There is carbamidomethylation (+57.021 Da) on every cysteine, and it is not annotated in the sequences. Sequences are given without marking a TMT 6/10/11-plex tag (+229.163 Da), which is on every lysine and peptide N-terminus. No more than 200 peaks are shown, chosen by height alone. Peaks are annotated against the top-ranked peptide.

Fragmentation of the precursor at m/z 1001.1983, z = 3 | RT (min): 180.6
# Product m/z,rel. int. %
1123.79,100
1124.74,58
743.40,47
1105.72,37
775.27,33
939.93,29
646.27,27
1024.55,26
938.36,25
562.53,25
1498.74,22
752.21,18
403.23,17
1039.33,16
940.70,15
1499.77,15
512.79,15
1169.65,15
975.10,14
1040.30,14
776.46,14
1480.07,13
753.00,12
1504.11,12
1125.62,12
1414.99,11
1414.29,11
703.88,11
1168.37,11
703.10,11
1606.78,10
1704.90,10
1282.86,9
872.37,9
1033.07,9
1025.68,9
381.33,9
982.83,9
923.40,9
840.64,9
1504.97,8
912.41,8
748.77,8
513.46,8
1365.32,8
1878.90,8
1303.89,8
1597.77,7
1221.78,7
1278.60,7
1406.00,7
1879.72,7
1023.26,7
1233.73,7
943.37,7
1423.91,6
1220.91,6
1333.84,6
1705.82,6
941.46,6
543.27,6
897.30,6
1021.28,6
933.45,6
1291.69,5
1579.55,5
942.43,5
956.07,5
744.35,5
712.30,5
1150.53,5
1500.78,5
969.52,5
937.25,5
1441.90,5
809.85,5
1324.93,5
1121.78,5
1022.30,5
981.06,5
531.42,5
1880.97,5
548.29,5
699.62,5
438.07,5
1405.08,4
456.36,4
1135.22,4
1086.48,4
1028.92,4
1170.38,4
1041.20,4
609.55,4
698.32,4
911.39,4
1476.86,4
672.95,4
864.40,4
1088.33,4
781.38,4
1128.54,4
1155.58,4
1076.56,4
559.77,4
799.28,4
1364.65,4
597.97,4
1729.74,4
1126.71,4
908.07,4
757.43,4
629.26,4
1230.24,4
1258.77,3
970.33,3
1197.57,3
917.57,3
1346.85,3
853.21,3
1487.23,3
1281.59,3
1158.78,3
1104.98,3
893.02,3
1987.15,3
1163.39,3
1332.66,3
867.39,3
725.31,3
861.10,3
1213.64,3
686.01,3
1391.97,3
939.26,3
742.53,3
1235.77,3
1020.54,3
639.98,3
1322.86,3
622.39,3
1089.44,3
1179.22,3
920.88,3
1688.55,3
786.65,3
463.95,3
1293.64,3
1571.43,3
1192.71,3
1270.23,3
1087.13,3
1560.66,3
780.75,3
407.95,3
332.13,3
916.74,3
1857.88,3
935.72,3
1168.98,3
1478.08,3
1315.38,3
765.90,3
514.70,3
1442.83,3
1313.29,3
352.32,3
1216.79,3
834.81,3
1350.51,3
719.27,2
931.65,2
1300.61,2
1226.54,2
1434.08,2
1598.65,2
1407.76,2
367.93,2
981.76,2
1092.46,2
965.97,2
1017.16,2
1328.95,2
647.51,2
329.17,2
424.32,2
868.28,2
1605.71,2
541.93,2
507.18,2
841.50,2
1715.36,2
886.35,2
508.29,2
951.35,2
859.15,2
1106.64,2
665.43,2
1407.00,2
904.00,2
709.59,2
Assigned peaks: y3 +EVR (403.23); y5 +DQ (646.27); y6 +E (775.27); y7 +Y (938.36); y8 +T (1039.33); y9 +E (1168.37); y10 +L (1281.59); y12 +GC (1498.74); y13 +V (1597.77); y16 +PAL (1878.90); y16(2+) (939.93); b1 +V (329.17); b3 +VD (543.27); b5 +TV (743.40); b8 +PAL (1024.55); b8(2+) (512.79); b9 +V (1123.79); b9(2+) (562.53); b11 +PA (1291.69); b12(2+) +L (703.10); b18(2+) (1033.07); b24(2+) (1414.29); b20-18(2+) (1169.65); b5+i (744.35); y6+i (776.46); y7+i (939.26); b8+i (1025.68); b9+i (1124.74); y12+i (1499.77); y13+i (1598.65); y16+i (1879.72)
First choice: VVDTVPALVPALVGCLETYEDQEVR
Assignment confidence: 0.99
Other possibilities: nothing close
Modified residues: only the fixed ones | Chemical formula: C130[13C]4H218N31[15N]O43S | Calculated mass: 3000.5681 Da | Cleavages seen: 16 of 24 | Protein match: Uncharacterized protein (PAPYR_2431, A0ABQ8UTG7) | Protein's organism: Paratrimastix pyriformis | Measured neutral mass: 3000.573 Da | Residues whose order the peaks leave open: V2-D3, T4-V5, P6-L8, P10-A11, G14-C15, D21-Q22, E23-V24

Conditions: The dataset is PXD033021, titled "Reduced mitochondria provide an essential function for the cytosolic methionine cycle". Species: Paratrimastix pyriformis. Proteolysis: trypsin. Acquisition: CID on Orbitrap Fusion. The fragment scans are low resolution (about ±0.5 m/z).